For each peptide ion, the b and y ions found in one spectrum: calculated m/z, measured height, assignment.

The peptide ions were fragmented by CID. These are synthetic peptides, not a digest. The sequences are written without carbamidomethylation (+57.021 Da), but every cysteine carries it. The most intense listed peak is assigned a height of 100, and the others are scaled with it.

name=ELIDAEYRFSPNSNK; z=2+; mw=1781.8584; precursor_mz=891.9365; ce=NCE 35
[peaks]
348.188 (7) (y3)
356.218 (1) (b3)
397.196 (4) (y7++)
462.231 (7) (y4)
471.245 (3) (b4)
542.282 (24) (b5)
556.778 (9) (y9++)
559.283 (47) (y5)
612.798 (7) (b10++)
621.299 (9) (y10++)
646.315 (16) (y6)
656.818 (100) (y11++)
661.325 (6) (b11++)
671.325 (13) (b6)
714.331 (16) (y12++)
718.346 (3) (b12++)
761.862 (9) (b13++)
770.873 (29) (y13++)
793.384 (20) (y7)
818.884 (9) (b14++)
827.415 (50) (y14++)
834.388 (3) (b7)
949.485 (21) (y8)
990.489 (19) (b8)
1112.548 (41) (y9)
1137.557 (17) (b9)
1224.589 (83) (b10)
1241.591 (16) (y10)
1312.628 (17) (y11)
1321.642 (3) (b11)
1427.655 (19) (y12)
1435.685 (11) (b12)
1522.717 (10) (b13)
1540.739 (3) (y13)
1636.760 (10) (b14)
$$$$

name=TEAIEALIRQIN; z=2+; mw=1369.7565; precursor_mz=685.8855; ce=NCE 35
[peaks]
231.098 (2) (b2)
246.145 (2) (y2)
302.135 (4) (b3)
374.203 (4) (y3)
415.219 (4) (b4)
499.287 (9) (b9++)
530.305 (22) (y4)
544.261 (4) (b5)
563.317 (100) (b10++)
570.840 (1) (y10++)
615.298 (5) (b6)
619.859 (89) (b11++)
643.389 (11) (y5)
728.383 (14) (b7)
756.473 (4) (y6)
827.510 (4) (y7)
841.467 (29) (b8)
956.552 (5) (y8)
997.568 (41) (b9)
1069.636 (2) (y9)
1125.626 (29) (b10)
1140.674 (2) (y10)
1238.710 (1) (b11)
$$$$

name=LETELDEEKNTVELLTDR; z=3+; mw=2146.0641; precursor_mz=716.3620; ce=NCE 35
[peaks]
243.134 (6) (b2)
290.146 (7) (y2)
344.182 (2) (b3)
373.706 (2) (y6++)
391.194 (43) (y3)
423.240 (2) (y7++)
473.224 (2) (b4)
504.278 (48) (y4)
586.308 (7) (b5)
594.833 (4) (y10++)
601.283 (1) (b10++)
617.362 (28) (y5)
651.807 (31) (b11++)
659.354 (5) (y11++)
701.335 (65) (b6)
746.404 (100) (y6)
765.862 (39) (b13++)
781.389 (2) (y13++)
822.404 (57) (b14++)
830.378 (6) (b7)
837.931 (8) (y14++)
845.473 (13) (y7)
878.946 (34) (b15++)
902.452 (5) (y15++)
929.470 (16) (b16++)
946.520 (2) (y8)
952.976 (42) (y16++)
959.420 (5) (b8)
986.984 (1) (b17++)
1060.563 (2) (y9)
1087.515 (2) (b9)
1302.606 (3) (b11)
1401.674 (3) (b12)
$$$$

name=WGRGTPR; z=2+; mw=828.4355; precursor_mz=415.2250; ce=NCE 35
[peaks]
175.119 (47) (y1)
215.624 (2) (y4++)
229.119 (2) (b4++)
244.108 (10) (b2)
272.172 (44) (y2)
279.643 (1) (b5++)
293.675 (17) (y5++)
322.185 (23) (y6++)
328.169 (12) (b6++)
373.219 (15) (y3)
400.209 (56) (b3)
430.241 (100) (y4)
457.231 (10) (b4)
558.278 (54) (b5)
586.342 (2) (y5)
643.363 (4) (y6)
655.331 (22) (b6)
$$$$

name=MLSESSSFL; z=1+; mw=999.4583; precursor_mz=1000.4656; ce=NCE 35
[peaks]
366.202 (4) (y3)
453.234 (6) (y4)
461.206 (10) (b4)
540.266 (13) (y5)
548.238 (12) (b5)
635.271 (18) (b6)
669.309 (32) (y6)
722.303 (20) (b7)
756.341 (95) (y7)
869.425 (100) (y8)
$$$$

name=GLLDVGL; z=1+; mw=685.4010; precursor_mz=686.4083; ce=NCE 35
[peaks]
284.197 (1) (b3)
288.192 (2) (y3)
399.224 (11) (b4)
403.219 (5) (y4)
498.292 (100) (b5)
516.303 (6) (y5)
555.314 (28) (b6)
$$$$